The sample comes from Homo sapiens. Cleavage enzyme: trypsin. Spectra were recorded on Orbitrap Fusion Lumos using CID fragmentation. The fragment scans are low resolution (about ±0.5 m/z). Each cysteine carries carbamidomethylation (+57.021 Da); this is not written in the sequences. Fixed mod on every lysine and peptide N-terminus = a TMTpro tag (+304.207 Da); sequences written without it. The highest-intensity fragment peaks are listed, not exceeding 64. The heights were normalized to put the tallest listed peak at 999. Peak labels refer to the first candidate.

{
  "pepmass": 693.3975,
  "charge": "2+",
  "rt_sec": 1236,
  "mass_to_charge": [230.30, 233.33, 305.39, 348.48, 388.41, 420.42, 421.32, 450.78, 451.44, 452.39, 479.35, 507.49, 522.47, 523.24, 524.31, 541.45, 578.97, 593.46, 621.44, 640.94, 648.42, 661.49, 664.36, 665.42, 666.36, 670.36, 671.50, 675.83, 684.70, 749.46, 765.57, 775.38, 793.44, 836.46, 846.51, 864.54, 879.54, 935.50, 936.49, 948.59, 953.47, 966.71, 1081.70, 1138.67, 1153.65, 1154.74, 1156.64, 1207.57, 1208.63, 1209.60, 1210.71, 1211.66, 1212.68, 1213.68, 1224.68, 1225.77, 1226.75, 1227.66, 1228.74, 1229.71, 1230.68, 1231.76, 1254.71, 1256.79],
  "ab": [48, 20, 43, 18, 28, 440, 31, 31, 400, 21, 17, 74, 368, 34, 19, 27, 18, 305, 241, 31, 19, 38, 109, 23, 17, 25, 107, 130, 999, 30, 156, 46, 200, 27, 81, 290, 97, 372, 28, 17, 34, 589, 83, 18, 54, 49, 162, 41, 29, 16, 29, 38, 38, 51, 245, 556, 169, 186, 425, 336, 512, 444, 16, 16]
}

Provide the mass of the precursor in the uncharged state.
Mass (neutral) 1384.780 Da, computed as (m/z − 1.00728) × 2.

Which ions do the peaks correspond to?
{"b1": 420.42, "b1 M+1": 421.32, "y1": 451.44, "y1 M+1": 452.39, "a2": 479.35, "b2": 507.49, "y2": 522.47, "y3 or a3": 593.46, "b3": 621.44, "a4": 664.36, "precursor-H2O 2+": 684.70, "y5": 765.57, "b5-H2O": 775.38, "b5": 793.44, "a6": 836.46, "b6-H2O": 846.51, "b6": 864.54, "y6": 879.54, "b7": 935.50, "b7 M+1": 936.49, "y7-H2O": 948.59, "y7": 966.71}

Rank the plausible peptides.
DSNATAAK (confidence 0.98)

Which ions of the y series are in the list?
y1, y2, y5, y6 and y7.